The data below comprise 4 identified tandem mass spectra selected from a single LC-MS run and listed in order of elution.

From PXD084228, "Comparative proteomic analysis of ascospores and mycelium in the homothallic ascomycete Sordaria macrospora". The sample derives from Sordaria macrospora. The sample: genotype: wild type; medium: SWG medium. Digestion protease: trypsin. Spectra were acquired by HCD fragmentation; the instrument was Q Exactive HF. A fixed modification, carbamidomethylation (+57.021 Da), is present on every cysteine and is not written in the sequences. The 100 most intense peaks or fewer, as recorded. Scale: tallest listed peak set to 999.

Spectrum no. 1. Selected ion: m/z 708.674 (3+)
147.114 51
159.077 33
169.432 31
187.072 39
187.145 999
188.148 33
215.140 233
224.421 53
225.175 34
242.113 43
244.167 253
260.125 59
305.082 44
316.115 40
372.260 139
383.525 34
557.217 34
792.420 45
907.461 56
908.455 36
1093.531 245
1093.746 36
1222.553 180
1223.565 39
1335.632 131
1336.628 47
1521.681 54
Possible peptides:
  TLTGTEGEIEGEDQYEKPK [very strong, 99%]
Calculated mass: 2122.9906 Da; Intensity explained: 90%; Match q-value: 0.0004; Residues whose order the peaks leave open: T1-L2, T3-E6, G7-E8, G11-E12, Q14-E16
Identified fragments: y1 +K at 147.114, y2 +P at 244.167, y3 +K at 372.260, y6 +QYE at 792.420, y7 +D at 907.461, y9 +GE at 1093.531, y10 +E at 1222.553, y11 +I at 1335.632, y13 +GE at 1521.681, b2 +TL at 215.140, a2 at 187.145, internal-TG at 159.077, internal-EG at 187.072, internal-TGT-H2O at 242.113, internal-TGT at 260.125, internal-EGE at 316.115, a2 isotope at 188.148, y10 isotope at 1223.565, y11 isotope at 1336.628

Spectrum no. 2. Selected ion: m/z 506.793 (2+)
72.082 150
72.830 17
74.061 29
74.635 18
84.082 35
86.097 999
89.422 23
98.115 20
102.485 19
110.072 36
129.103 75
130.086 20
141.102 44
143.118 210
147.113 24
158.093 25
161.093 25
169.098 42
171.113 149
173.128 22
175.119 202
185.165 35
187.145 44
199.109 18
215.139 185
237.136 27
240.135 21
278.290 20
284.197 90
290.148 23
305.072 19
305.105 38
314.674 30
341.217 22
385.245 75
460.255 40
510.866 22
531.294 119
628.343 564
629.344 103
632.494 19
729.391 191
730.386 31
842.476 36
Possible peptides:
  VAIGGDKPQK [strong, 90%]
Calculated mass: 1011.5713 Da; Intensity explained: 51%; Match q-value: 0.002; Residues whose order the peaks leave open: V1-A2, G5-Q9
Identified fragments: y1 +K at 147.113, y7 at 729.391, y8 +I at 842.476, b2 +VA at 171.113, b3 +I at 284.197, b4 +G at 341.217, y1-H2O at 129.103, y1-NH3 at 130.086, a2 at 143.118, imm(V) at 72.082, imm(K-NH3) at 84.082, imm(L/I) at 86.097

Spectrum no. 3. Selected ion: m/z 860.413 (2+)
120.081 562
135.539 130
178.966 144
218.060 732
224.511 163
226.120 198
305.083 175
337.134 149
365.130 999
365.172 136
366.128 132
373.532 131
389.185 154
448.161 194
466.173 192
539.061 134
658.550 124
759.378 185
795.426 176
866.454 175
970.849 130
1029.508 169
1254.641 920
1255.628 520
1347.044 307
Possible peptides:
  CGFTPQYAGLESVYK [strong, 90%]
Calculated mass: 1718.7974 Da; Intensity explained: 66%; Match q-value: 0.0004; Residues whose order the peaks leave open: C1-G2, P5-Q6, G9-K15
Identified fragments: y7 at 795.426, y8 +A at 866.454, y9 +Y at 1029.508, y11 +PQ at 1254.641, b2 +CG at 218.060, b3 +F at 365.130, b4 +T at 466.173, b4-H2O at 448.161, a3 at 337.134, internal-PQ at 226.120, internal-PQY at 389.185, imm(F) at 120.081

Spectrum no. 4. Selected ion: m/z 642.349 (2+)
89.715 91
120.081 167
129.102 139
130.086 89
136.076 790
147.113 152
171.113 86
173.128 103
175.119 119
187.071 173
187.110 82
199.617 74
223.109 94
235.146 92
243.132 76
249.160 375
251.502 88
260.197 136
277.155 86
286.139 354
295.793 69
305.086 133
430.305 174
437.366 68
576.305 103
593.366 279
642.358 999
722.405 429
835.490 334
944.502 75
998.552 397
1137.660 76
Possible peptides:
  ADVYLEYGLIK [very strong, 99%]
Calculated mass: 1282.6809 Da; Intensity explained: 63%; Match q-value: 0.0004; Residues whose order the peaks leave open: A1-D2, G8-L9
Identified fragments: y1 +K at 147.113, y2 +I at 260.197, y4 +GL at 430.305, y5 +Y at 593.366, y6 +E at 722.405, y7 +L at 835.490, y8 +Y at 998.552, b2 +AD at 187.071, b3 +V at 286.139, y1-H2O at 129.102, y1-NH3 at 130.086, internal-GL at 171.113, internal-LE at 243.132, internal-YL-CO at 249.160, internal-YL at 277.155, imm(Y) at 136.076